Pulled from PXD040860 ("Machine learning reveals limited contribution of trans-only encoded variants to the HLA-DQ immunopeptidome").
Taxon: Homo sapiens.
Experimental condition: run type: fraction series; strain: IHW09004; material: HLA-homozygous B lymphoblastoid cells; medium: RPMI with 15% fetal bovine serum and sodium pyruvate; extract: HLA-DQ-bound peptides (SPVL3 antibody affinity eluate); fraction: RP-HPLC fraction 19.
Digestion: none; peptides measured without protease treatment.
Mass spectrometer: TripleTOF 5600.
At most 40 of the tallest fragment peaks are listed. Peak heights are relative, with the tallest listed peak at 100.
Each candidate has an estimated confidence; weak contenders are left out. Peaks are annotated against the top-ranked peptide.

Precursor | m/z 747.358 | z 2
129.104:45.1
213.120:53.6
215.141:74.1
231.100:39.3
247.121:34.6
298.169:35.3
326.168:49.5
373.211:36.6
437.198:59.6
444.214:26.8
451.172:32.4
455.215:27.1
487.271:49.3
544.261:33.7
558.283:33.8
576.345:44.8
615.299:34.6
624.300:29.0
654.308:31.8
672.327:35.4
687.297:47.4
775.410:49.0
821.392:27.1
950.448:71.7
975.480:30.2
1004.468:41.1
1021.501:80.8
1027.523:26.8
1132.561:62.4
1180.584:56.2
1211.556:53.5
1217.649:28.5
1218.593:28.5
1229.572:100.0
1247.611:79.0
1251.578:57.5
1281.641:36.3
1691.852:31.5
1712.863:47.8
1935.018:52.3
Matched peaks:
950.45,y8+
1021.50,y9+
1251.58,y11+
544.26,b5+
672.33,b6+
1132.56,b10+
1247.61,b11+
624.30,b11++
1004.47,y9-NH3+
326.17,b3-H2O+
455.22,b4-H2O+
654.31,b6-H2O+
558.28,b10-NH3++
1229.57,b11-H2O+
615.30,b11-H2O++
215.14,a2+
231.10,int. TE
Plausible peptides:
1) ELTEAQKGFQDVE, probability 99%
Chemical formula: C64H100N16O25
Cleavages seen: 6 of 12
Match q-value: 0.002
Source protein: Bone marrow stromal antigen 2 (BST2, Q10589)
Neutral mass: 1492.701 Da